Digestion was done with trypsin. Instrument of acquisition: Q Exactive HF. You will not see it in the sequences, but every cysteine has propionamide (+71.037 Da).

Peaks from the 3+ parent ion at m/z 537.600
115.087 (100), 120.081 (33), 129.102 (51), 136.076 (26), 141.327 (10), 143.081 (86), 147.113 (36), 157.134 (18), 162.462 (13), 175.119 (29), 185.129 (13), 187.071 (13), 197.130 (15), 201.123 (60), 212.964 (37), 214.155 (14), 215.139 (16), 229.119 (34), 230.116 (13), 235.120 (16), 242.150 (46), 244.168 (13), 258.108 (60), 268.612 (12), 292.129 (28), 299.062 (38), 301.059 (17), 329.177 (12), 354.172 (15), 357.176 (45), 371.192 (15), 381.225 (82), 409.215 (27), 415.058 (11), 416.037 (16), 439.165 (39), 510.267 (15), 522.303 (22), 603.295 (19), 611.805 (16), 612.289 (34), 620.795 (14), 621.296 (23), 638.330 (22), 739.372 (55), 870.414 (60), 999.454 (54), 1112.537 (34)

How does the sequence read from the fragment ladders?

The 3+ precursor at m/z 537.600 corresponds to a neutral mass of 1609.778 Da.

Stepping through the y ions from the C-terminus, beginning from water plus a proton (19.018):
y1 147.113: +128.095 = K
y3 381.225: +234.112 = possibly A + Y, or F + S, or H + P (order not shown)
y4 510.267: +129.042 = E
y5 638.330: +128.063 = Q
y6 739.372: +101.042 = T
y7 870.414: +131.042 = M
y8 999.454: +129.040 = E
y9 1112.537: +113.083 = L/I
From the final y ion to the whole peptide (MH+): 498.25 = residues left unassigned

With a proton (1.007) as the starting point, the b ladder from the N-terminus reads:
b2 143.081: +142.074 = perhaps A + A
b3 258.108: +115.027 = D
b4 371.192: +113.084 = L/I

Across the two ladders, b 371.192 to the complement of y 1112.537: 128.06 = Q

Putting the steps together: (142.074 Da)DLQLEMTQE(234.112 Da)K. This is not a full sequence. Leu and Ile weigh the same, so both are written L.

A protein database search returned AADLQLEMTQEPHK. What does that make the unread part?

142.074 Da is AA, whose residues add up to 142.074.
234.112 Da is PH, whose residues add up to 234.112.
The peptide's calculated mass is 1609.777 Da.

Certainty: 99%
Interpreted peaks:
- 115.087: a2
- 143.081: b2
- 381.225: y3
- 870.414: y7
- 201.123: DL-CO internal
- 258.108: b3
- 739.372: y6
- 999.454: y8
- 129.102: y1-H2O
- 242.150: LQ internal
- 357.176: DLQ internal
- 147.113: y1
- 229.119: DL internal
- 612.289: y10-NH3^2
- 1112.537: y9
- 621.296: y5-NH3
- 638.330: y5
- 611.805: y10-H2O^2
- 235.120: PH internal
- 371.192: b4
- 510.267: y4
- 620.795: y10^2
- 214.155: LQ-CO internal
- 230.116: a3
- 187.071: AD internal